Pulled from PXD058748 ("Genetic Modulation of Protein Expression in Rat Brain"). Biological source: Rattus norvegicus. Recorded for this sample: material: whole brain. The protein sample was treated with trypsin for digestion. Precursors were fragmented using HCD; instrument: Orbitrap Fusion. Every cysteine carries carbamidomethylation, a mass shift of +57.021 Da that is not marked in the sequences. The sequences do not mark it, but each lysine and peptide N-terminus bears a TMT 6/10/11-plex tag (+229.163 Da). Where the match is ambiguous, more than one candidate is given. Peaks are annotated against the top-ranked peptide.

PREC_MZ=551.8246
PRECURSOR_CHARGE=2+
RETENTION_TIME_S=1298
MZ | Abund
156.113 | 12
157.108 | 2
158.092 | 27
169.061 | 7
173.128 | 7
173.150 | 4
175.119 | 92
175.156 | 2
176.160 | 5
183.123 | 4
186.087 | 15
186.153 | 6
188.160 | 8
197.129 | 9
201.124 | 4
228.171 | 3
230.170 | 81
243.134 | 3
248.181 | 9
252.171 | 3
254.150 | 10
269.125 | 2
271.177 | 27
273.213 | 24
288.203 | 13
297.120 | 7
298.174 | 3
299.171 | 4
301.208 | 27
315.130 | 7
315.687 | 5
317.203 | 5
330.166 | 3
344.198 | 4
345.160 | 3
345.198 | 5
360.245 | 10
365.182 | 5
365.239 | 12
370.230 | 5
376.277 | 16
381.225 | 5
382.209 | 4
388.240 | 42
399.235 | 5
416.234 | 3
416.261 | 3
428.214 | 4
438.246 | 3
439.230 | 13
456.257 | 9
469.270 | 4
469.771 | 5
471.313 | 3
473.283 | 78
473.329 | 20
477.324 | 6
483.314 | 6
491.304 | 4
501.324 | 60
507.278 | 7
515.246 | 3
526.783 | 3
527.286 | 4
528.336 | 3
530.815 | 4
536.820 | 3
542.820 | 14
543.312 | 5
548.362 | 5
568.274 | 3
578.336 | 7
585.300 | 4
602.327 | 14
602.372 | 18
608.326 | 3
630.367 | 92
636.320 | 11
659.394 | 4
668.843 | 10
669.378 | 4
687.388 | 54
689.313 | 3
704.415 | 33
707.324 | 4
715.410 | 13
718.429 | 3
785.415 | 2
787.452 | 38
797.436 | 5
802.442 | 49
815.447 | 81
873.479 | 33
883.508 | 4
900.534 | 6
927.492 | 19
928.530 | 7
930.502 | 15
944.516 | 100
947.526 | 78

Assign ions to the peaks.
175.12 is y1 +R, 288.20 is y2 +L, 416.26 is y3 +Q, 473.28 is y4 +G, 602.33 is y5 +E, 715.41 is y6 +L, 802.44 is y7 +S, 301.21 is b1 +A, 388.24 is b2 +S, 501.32 is b3 +L, 630.37 is b4 +E, 687.39 is b5 +G, 815.45 is b6 +Q, 928.53 is b7 +L, 157.11 is y1-H2O, 158.09 is y1-NH3, 271.18 is y2-NH3, 399.24 is y3-NH3, 456.26 is y4-NH3, 585.30 is y5-NH3, 785.42 is y7-NH3, 370.23 is b2-H2O, 483.31 is b3-H2O, 669.38 is b5-H2O, 797.44 is b6-H2O, 273.21 is a1, 360.25 is a2, 473.33 is a3, 602.37 is a4, 659.39 is a5, 787.45 is a6, 900.53 is a7, 542.82 is precursor-H2O^2, 543.31 is precursor-NH3^2, 173.13 is SL-CO internal, 186.09 is GQ internal, 201.12 is SL internal, 243.13 is LE internal, 297.12 is EGQ-H2O internal, 299.17 is GQL internal, 315.13 is EGQ internal, 330.17 is SLE internal, 428.21 is LEGQ internal, 230.17 is cleaved tag

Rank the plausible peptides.
1. ASLEGQLR (confidence 0.99)

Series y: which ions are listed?
y1, y2, y3, y4, y5, y6 and y7.